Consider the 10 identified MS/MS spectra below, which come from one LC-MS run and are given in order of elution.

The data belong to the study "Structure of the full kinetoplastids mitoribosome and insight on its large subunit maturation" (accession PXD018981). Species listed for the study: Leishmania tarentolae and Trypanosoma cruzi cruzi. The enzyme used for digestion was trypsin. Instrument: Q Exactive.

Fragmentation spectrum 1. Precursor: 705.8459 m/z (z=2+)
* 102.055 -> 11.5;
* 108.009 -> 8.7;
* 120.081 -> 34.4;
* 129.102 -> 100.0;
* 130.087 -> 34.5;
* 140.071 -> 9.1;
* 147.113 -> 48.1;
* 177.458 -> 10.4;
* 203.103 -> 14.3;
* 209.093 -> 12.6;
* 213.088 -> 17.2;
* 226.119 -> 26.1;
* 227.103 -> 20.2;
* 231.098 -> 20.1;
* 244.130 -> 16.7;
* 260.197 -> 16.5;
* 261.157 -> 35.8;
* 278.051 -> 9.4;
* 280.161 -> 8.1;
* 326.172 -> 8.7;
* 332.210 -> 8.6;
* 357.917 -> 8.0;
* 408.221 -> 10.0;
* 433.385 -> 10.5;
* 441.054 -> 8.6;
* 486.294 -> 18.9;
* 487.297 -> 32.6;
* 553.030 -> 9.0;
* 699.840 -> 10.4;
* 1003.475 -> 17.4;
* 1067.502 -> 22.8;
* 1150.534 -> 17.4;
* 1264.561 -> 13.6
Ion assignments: {"147.11": "y1 +K", "261.16": "y2 +N", "408.22": "y3 +F", "1067.50": "y9", "231.10": "b2 +ET", "1003.48": "b9", "1150.53": "b10 +F", "1264.56": "b11 +N", "129.10": "y1-H2O", "130.09": "y1-NH3", "244.13": "y2-NH3", "213.09": "b2-H2O", "326.17": "b3-H2O", "102.06": "a1", "203.10": "a2", "120.08": "imm(F)"}
Peptide candidates:
  ETISGRTEEFNK | fairly confident, 90%
Theoretical neutral mass: 1409.6787 Da | Species: Leishmania tarentolae | Stretches of unproven order: E1-T2, S4-E9

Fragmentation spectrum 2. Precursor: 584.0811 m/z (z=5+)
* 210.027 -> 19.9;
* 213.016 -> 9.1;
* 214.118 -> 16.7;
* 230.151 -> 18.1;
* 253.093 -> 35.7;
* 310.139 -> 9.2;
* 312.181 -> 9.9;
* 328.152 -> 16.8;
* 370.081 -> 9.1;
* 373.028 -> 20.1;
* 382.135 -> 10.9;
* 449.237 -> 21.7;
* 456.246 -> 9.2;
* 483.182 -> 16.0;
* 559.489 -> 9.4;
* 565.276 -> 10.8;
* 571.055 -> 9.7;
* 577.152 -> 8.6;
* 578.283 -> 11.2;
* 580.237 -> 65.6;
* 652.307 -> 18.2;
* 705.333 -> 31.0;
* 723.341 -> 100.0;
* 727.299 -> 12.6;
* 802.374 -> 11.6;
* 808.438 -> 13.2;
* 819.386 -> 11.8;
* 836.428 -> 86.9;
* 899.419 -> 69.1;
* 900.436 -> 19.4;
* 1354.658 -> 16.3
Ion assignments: {"312.18": "y2 +HR", "449.24": "y3 +H", "578.28": "y4 +E", "802.37": "y6 +SH", "899.42": "y7 +P", "1354.66": "y11", "214.12": "b2 +NV", "565.28": "b5 +VHD", "652.31": "b6 +S", "723.34": "b7 +A", "836.43": "b8 +L", "705.33": "b7-H2O", "819.39": "b8-NH3", "808.44": "a8", "230.15": "internal-TK", "253.09": "internal-HD", "310.14": "internal-PTE-H2O", "328.15": "internal-PTE", "382.14": "internal-EHD", "456.25": "internal-PETK", "483.18": "internal-TEHD", "580.24": "internal-PTEHD"}
Peptide candidates:
  NVVHDSALFPTEHDPETKPSHEHHR | fairly confident, 90%
Theoretical neutral mass: 2915.3699 Da | Species: Leishmania tarentolae | Stretches of unproven order: N1-V2, V3-D5, F9-D14, P15-K18, S20-H21, H24-R25

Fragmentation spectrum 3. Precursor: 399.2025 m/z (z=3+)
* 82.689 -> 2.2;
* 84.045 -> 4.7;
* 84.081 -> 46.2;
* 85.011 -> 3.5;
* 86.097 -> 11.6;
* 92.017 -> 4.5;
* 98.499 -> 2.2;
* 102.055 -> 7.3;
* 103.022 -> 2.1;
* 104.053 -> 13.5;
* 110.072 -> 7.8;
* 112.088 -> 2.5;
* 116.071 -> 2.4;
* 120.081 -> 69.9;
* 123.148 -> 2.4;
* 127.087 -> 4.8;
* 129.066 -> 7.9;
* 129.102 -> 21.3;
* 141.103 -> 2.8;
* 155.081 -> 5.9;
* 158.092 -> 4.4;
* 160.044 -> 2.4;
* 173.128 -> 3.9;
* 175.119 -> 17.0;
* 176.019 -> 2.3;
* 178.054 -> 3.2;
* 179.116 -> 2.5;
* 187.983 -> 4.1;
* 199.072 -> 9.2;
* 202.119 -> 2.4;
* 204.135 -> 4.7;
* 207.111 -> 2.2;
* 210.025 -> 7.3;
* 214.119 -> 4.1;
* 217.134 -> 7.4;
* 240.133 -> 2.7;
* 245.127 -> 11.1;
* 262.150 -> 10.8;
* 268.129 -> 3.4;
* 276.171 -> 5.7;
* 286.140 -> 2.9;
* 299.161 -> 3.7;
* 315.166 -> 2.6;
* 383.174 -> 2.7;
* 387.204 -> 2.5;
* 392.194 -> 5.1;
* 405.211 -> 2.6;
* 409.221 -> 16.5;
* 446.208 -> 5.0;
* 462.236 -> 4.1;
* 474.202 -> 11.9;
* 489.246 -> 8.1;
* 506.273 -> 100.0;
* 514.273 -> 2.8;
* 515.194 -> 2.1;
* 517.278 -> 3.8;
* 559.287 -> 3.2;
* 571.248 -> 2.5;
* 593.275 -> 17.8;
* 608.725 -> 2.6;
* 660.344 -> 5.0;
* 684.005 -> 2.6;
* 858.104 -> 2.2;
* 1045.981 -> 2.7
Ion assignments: {"175.12": "y1 +R", "262.15": "y2 +S", "409.22": "y3 +F", "506.27": "y4 +P", "660.34": "y6 +GP", "276.17": "b2 +FK", "405.21": "b3 +E", "593.28": "b5 +MG", "158.09": "y1-NH3", "245.13": "y2-NH3", "392.19": "y3-NH3", "489.25": "y4-NH3", "387.20": "b3-H2O", "127.09": "internal-GP-CO", "155.08": "internal-GP", "383.17": "internal-MGPP", "446.21": "internal-KEMG", "84.05": "imm(E-H2O)", "84.08": "imm(K-NH3)", "102.06": "imm(E)", "104.05": "imm(M)", "112.09": "imm(R-NH3)", "120.08": "imm(F)"}
Peptide candidates:
  FKEMGPPFSR | confident, 98%
Theoretical neutral mass: 1194.5856 Da | Stretches of unproven order: F1-K2

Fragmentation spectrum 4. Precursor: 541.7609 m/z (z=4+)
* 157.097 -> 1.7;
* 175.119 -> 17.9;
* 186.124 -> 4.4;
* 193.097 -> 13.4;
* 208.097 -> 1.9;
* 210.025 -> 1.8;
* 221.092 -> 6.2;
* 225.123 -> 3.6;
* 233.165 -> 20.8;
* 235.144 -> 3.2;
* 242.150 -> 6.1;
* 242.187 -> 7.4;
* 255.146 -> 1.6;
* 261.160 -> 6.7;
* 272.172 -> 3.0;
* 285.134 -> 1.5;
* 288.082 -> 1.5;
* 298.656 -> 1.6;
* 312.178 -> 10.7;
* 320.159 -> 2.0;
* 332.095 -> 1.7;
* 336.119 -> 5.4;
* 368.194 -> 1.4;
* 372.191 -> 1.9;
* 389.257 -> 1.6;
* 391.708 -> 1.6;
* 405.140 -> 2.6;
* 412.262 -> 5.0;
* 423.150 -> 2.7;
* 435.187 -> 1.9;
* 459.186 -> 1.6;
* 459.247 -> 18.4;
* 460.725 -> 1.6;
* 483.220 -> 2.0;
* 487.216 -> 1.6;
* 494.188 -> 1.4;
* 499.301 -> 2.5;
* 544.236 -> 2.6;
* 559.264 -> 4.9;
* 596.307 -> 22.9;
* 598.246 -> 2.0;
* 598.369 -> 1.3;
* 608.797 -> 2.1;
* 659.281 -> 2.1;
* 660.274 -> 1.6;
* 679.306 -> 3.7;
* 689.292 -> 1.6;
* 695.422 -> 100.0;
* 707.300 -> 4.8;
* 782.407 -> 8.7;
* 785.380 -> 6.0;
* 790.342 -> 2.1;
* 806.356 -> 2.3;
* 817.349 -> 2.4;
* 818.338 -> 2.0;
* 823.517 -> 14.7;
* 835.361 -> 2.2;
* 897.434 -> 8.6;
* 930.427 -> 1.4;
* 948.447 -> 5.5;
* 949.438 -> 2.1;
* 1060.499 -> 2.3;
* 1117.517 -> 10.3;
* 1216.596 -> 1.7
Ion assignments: {"175.12": "y1 +R", "312.18": "y2 +H", "459.25": "y3 +F", "596.31": "y4 +H", "298.66": "y4++", "782.41": "y6 +SV", "391.71": "y6++", "897.43": "y7 +D", "1060.50": "y8 +Y", "1117.52": "y9 +G", "559.26": "y9++", "1216.60": "y10 +V", "608.80": "y10++", "242.15": "b2 +IQ", "785.38": "b8", "948.45": "b9 +Y", "225.12": "b2-NH3", "930.43": "b9-H2O", "288.08": "internal-DDG", "320.16": "internal-GYV", "336.12": "internal-DGY", "372.19": "internal-GKAD", "423.15": "internal-GYDS", "435.19": "internal-DGYV"}
Peptide candidates:
  IQGKADDGYVGYDSVHFHR | confident, 99%
Theoretical neutral mass: 2163.0134 Da | Species: Leishmania tarentolae | Stretches of unproven order: I1-Q2, G3-G8, S14-V15
Looks chimeric with: FLKPVNIPR, charge 2, m/z 542.34; its peaks: b2 261.16, y2 272.17, b3 389.26, y4 499.30, y5 598.37, y6 695.42, y7 823.52

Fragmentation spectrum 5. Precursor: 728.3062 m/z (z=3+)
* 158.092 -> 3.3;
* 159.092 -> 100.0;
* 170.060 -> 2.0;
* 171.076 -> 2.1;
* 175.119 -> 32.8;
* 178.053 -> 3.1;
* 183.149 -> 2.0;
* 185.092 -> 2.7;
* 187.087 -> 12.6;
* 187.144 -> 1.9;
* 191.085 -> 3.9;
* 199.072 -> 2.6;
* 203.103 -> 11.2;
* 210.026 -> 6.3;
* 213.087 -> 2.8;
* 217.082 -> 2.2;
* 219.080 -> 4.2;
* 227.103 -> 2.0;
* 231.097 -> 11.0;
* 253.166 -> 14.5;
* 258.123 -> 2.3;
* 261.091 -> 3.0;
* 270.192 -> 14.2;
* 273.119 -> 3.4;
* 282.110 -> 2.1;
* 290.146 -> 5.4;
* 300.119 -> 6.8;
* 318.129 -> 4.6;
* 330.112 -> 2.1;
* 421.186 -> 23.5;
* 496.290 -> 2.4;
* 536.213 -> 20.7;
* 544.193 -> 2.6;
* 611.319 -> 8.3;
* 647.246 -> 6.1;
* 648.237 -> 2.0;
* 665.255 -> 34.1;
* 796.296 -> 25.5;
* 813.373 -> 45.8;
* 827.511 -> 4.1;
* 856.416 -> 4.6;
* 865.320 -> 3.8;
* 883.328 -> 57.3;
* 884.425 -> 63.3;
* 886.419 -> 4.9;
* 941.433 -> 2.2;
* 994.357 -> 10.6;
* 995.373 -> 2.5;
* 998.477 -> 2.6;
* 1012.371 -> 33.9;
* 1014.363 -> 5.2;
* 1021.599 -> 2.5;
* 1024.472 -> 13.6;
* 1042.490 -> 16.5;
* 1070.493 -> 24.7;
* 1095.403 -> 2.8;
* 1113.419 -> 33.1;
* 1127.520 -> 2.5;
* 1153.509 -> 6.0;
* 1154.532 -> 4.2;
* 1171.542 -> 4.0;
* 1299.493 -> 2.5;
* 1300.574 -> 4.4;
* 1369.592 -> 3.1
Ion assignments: {"175.12": "y1 +R", "290.15": "y2 +D", "421.19": "y3 +M", "536.21": "y4 +D", "665.26": "y5 +E", "796.30": "y6 +M", "883.33": "y7 +S", "1012.37": "y8 +E", "1113.42": "y9 +T", "1299.49": "y10 +W", "270.19": "b2 +IR", "496.29": "b4 +PE", "611.32": "b5 +D", "813.37": "b7 +SD", "1070.49": "b9 +AW", "1171.54": "b10 +T", "1300.57": "b11 +E", "158.09": "y1-NH3", "273.12": "y2-NH3", "647.25": "y5-H2O", "865.32": "y7-H2O", "994.36": "y8-H2O", "1095.40": "y9-H2O", "253.17": "b2-NH3", "1369.59": "b12-H2O", "1042.49": "a9", "191.09": "internal-SM-CO", "199.07": "internal-ES-H2O", "203.10": "internal-TE-CO", "213.09": "internal-TE-H2O", "217.08": "internal-ES", "219.08": "internal-SM", "227.10": "internal-PE", "231.10": "internal-TE", "258.12": "internal-AW", "261.09": "internal-ME", "300.12": "internal-TES-H2O", "318.13": "internal-TES", "159.09": "imm(W)"}
Peptide candidates:
  IRPEDSDAWTESMEDMDR | confident, 99%
Theoretical neutral mass: 2181.8943 Da | Species: Leishmania tarentolae | Stretches of unproven order: I1-R2, P3-E4, S6-D7

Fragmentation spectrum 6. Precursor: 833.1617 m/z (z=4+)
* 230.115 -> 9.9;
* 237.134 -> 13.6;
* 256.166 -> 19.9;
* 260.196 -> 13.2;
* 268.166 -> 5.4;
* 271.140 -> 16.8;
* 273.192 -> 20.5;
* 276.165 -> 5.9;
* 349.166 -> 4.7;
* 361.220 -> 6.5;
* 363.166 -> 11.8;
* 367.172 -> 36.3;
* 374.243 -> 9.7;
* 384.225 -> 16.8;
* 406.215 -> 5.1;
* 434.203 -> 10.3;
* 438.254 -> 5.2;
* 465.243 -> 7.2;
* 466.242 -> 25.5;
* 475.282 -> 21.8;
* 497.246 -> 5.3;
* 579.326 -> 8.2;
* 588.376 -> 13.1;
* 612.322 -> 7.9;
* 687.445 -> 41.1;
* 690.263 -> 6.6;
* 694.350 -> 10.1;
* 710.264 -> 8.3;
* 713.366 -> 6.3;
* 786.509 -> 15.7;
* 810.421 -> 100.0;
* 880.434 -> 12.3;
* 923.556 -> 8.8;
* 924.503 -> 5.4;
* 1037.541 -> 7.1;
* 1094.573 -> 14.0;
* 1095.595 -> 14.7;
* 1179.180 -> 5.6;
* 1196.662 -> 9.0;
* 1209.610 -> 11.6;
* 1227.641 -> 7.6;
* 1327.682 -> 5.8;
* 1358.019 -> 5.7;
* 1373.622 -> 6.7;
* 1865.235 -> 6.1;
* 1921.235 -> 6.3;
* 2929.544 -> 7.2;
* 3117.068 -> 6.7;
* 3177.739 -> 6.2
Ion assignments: {"260.20": "y2 +IK", "374.24": "y3 +N", "475.28": "y4 +T", "588.38": "y5 +I", "687.45": "y6 +V", "786.51": "y7 +V", "923.56": "y8 +H", "1095.60": "y10 +GD", "1196.66": "y11 +T", "1327.68": "y12 +M", "256.17": "b3 +IAA", "384.23": "b4 +Q", "271.14": "internal-AAQ", "363.17": "internal-AQY", "434.20": "internal-AAQY"}
Peptide candidates:
  IAAQYMTGQHRPDFTPGMMTGDHVVITNIK | fairly confident, 90%
Theoretical neutral mass: 3328.6155 Da | Species: Leishmania tarentolae | Stretches of unproven order: I1-A3, Y5-M18, G21-D22, I29-K30
Looks chimeric with: TQHVLDWMNYDGNLPTHNSVR, charge 3, m/z 833.06; its peaks: b2 230.12, y3 361.22, b3 367.17, b4 466.24, b5 579.33, y5 612.32, b6 694.35, y6 713.37, y7 810.42, b7 880.43, y10 1094.57

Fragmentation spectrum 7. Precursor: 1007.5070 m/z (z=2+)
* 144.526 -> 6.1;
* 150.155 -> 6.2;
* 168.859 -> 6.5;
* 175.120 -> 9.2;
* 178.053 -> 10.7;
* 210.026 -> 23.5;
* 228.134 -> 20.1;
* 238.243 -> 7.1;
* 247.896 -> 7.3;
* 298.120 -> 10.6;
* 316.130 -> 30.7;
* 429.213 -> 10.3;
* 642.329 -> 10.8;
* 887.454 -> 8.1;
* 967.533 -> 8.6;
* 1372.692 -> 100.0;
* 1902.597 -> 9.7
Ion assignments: {"175.12": "y1 +R", "887.45": "y7", "1372.69": "y11", "316.13": "b2 +EW", "429.21": "b3 +I", "642.33": "b5 +NV", "298.12": "b2-H2O", "228.13": "internal-IN"}
Peptide candidates:
  EWINVPEMKQNELVER | fairly confident, 90%
Theoretical neutral mass: 2012.9990 Da | Species: Leishmania tarentolae | Stretches of unproven order: E1-W2, N4-V5, P6-K9, Q10-E15

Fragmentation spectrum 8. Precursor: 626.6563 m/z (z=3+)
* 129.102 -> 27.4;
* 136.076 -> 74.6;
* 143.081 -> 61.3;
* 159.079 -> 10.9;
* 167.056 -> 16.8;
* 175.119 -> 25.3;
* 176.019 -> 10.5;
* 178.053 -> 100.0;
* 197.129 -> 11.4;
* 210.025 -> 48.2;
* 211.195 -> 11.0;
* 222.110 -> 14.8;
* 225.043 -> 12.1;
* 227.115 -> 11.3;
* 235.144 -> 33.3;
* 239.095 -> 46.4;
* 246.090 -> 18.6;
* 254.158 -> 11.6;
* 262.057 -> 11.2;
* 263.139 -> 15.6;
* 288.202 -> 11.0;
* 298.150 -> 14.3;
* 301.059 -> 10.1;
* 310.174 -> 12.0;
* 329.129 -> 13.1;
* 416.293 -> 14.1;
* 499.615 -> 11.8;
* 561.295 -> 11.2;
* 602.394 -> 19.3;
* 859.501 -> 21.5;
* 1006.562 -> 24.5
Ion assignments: {"175.12": "y1 +R", "288.20": "y2 +L", "416.29": "y3 +K", "602.39": "y5 +SV", "859.50": "y7 +QE", "1006.56": "y8 +F", "143.08": "b2 +AA", "246.09": "internal-GGM"}
Peptide candidates:
  AAGGGMAENLFQESVKLR | fairly confident, 90%
Theoretical neutral mass: 1876.9465 Da | Species: Leishmania tarentolae | Stretches of unproven order: G3-L10, Q12-E13, S14-V15

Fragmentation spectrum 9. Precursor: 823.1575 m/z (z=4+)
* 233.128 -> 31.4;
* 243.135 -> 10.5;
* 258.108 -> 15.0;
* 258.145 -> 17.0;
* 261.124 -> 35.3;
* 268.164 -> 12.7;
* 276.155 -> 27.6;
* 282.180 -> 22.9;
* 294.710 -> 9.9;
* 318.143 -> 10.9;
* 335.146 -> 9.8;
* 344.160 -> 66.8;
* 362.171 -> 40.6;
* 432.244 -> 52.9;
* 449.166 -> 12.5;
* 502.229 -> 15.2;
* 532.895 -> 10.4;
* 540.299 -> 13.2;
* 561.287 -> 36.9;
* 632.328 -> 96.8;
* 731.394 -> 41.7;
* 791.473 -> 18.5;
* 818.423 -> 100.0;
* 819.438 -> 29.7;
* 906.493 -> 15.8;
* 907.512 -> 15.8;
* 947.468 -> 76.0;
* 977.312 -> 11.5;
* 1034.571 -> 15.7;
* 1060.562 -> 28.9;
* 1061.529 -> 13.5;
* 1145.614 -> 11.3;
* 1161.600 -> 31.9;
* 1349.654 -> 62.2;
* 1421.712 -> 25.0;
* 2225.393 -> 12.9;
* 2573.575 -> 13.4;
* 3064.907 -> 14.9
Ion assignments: {"276.16": "y2 +EK", "432.24": "y4 +GV", "561.29": "y5 +E", "632.33": "y6 +A", "731.39": "y7 +V", "818.42": "y8 +S", "947.47": "y9 +E", "1060.56": "y10 +L", "1161.60": "y11 +T", "1421.71": "y13 +PY", "540.30": "b5", "1349.65": "b11", "258.15": "y2-H2O", "233.13": "internal-PY-CO", "243.14": "internal-LE", "258.11": "internal-AEG", "261.12": "internal-PY", "344.16": "internal-TPY-H2O", "362.17": "internal-TPY"}
Peptide candidates:
  LPLTDRHNTWDPSYATPYTLESVAEGVEK | fairly confident, 90%
Theoretical neutral mass: 3288.5939 Da | Species: Leishmania tarentolae | Stretches of unproven order: L1-D5, R6-D11, P12-T16, P17-Y18, G26-V27, E28-K29

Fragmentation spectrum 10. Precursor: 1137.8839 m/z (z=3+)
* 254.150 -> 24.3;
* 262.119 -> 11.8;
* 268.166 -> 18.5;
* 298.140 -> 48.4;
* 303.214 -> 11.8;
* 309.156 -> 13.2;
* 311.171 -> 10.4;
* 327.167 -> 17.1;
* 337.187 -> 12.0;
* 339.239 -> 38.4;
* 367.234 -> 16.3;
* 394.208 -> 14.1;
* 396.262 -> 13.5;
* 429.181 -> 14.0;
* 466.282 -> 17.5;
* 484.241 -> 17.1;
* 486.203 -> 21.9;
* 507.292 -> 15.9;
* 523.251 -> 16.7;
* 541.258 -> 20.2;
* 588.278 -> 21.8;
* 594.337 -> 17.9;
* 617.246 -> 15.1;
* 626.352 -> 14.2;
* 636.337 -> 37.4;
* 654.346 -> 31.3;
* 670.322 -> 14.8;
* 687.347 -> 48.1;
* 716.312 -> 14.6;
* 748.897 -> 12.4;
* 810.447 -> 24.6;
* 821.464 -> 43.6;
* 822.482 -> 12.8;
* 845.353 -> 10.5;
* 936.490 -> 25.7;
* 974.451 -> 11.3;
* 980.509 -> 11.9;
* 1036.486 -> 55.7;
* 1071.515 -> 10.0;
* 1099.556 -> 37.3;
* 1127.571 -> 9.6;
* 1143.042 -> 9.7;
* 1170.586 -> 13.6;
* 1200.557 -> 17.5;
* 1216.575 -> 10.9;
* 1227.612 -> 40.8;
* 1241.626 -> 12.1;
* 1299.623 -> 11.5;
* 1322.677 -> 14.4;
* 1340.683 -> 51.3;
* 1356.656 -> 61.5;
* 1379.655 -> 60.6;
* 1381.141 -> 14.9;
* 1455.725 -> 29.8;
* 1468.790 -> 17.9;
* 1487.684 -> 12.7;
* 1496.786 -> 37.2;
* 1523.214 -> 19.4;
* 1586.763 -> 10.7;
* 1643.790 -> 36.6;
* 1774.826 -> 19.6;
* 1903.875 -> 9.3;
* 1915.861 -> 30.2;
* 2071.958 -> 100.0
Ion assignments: {"303.21": "y2 +KR", "466.28": "y3 +Y", "594.34": "y4 +Q", "821.46": "y6 +NL", "936.49": "y7 +D", "1099.56": "y8 +Y", "1227.61": "y9 +Q", "1356.66": "y10 +E", "1455.73": "y11 +V", "1586.76": "y12 +M", "1643.79": "y13 +G", "1774.83": "y14 +M", "1903.88": "y15 +E", "2071.96": "y17 +PA", "1036.49": "y17++", "1143.04": "y19++ +NV", "1216.58": "y20++ +F", "1379.66": "y23++ +PTQ", "1523.21": "y26++ +GTE", "268.17": "b3 +IGP", "367.23": "b4 +V", "654.35": "b7 +GTE", "980.51": "b10 +PTQ", "1127.57": "b11 +F", "1241.63": "b12 +N", "1340.68": "b13 +V", "670.32": "y10-NH3++", "507.29": "b6-H2O", "636.34": "b7-H2O", "1322.68": "b13-H2O", "339.24": "a4", "626.35": "a7", "254.15": "internal-GPV", "262.12": "internal-FN", "298.14": "internal-PAE", "309.16": "internal-PTQ-H2O", "311.17": "internal-NVP", "327.17": "internal-PTQ", "429.18": "internal-PAEM", "484.24": "internal-PVGTE", "486.20": "internal-PAEMG", "588.28": "internal-PTQFN", "617.25": "internal-PAEMGM", "687.35": "internal-PTQFNV"}
Peptide candidates:
  IGPVGTEPTQFNVPAEMGMVEQYDNLQYKR | confident, 99%
Theoretical neutral mass: 3410.6275 Da | Species: Leishmania tarentolae | Stretches of unproven order: I1-P3, G5-E7, P8-Q10, P14-A15, N25-L26, K29-R30